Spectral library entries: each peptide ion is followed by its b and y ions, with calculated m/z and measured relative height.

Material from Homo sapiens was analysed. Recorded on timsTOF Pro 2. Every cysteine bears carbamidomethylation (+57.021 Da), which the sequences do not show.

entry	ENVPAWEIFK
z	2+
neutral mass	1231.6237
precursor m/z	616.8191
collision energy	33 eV
      Mass        int annotation
================================
   294.181        561         y2
   343.161        591         b3
   536.308        183         y4
   697.330        238         b6
   722.387        604         y5
   793.424        854         y6
   890.477       1000         y7
   939.457        573         b8

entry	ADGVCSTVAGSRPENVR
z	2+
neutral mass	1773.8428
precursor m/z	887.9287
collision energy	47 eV
      Mass        int annotation
================================
   343.161       1000         b4
   388.230        142         y3
   503.192        449         b5
   614.326        682         y5
   861.377        415         b9
   985.517        824         y9

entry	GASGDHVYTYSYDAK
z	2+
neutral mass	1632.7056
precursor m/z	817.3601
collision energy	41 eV
      Mass        int annotation
================================
   333.177        965         y3
   496.240        482         y4
   525.205        612         b6
   583.272        477         y5
   624.274       1000         b7
   746.336        406         y6
   787.337        182         b8
   847.383        565         y7
   888.385        624         b9
  1010.447        735         y8
  1051.448        165        b10
  1109.515        288         y9
  1138.480        688        b11
  1301.543        312        b12
  1416.570        606        b13

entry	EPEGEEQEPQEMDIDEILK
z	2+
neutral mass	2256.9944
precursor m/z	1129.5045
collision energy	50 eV
      Mass        int annotation
================================
   542.209       1000         b5
   617.350        503         y5
   799.310        456         b7
   845.461        840         y7
   928.353        160         b8
   976.502        314         y8
  1330.656         71        y11
  1459.698        284        y12

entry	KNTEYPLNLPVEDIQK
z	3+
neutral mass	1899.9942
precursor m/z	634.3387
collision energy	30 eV
      Mass        int annotation
================================
   471.269        690       y8^2
   636.299        342         b5
   731.393        674         y6
   828.446       1000         y7
   960.479         49         b8
  1073.563        783         b9